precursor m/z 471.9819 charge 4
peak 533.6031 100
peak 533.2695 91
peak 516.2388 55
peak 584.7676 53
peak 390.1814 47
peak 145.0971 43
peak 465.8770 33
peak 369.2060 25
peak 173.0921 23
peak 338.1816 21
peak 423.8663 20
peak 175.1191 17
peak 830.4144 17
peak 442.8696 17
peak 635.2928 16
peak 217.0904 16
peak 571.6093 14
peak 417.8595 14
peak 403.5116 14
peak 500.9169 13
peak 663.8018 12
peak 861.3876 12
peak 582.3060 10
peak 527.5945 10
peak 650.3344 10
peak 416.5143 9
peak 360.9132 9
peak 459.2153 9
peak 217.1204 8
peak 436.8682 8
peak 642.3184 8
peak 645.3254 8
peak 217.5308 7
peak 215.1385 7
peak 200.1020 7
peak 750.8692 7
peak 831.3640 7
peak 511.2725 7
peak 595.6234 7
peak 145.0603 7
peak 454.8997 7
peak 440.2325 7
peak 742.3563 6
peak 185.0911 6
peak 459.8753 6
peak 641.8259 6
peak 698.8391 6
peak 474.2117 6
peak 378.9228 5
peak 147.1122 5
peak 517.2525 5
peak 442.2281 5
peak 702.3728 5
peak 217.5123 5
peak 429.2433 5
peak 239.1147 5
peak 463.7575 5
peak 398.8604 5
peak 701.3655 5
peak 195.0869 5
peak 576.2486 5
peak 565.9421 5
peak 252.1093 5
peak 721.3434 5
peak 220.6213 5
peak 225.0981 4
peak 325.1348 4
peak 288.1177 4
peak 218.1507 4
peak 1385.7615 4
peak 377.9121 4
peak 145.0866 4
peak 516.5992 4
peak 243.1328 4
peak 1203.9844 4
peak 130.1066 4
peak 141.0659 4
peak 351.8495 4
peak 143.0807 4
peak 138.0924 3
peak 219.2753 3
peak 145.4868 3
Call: TADPSNPGRHDSVGRYR
Chance of being right: 99%
PTMs: none | Error: -0.1 ppm | Intensity explained: 38% | Backbone bonds with an ion: 7 of 16 | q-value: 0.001 | Organism: Mus musculus | Measured neutral mass: 1883.898 Da | Order not shown by the fragments: T1-A2, S5-N6, P7-D11, S12-R15
What each peak is:
m/z 175.1191: y1+
m/z 338.1816: y2+
m/z 369.2060: y6++
m/z 650.3344: y11++
m/z 750.8692: y13++
m/z 500.9169: y13+++
m/z 533.2695: y14+++
m/z 571.6093: y15+++
m/z 173.0921: b2+
m/z 288.1177: b3+
m/z 641.8259: y11-NH3++
m/z 698.8391: y12-NH3++
m/z 742.3563: y13-NH3++
m/z 145.0971: a2+
m/z 533.6031: y14+++ iso1

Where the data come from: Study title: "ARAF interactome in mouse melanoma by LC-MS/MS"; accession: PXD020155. In terms of species, the sample is from Mus musculus. The sample: strain: NRAS-mutated mouse melanoma cells; material: cultured melanoma cells; medium: HAM F-12 with 10% fetal bovine serum; extract: anti-ARAF immunoprecipitation, on-bead tryptic digest. The peptides result from digestion with trypsin. The fragmentation method was HCD, and the measurements were made on Q Exactive HF-X.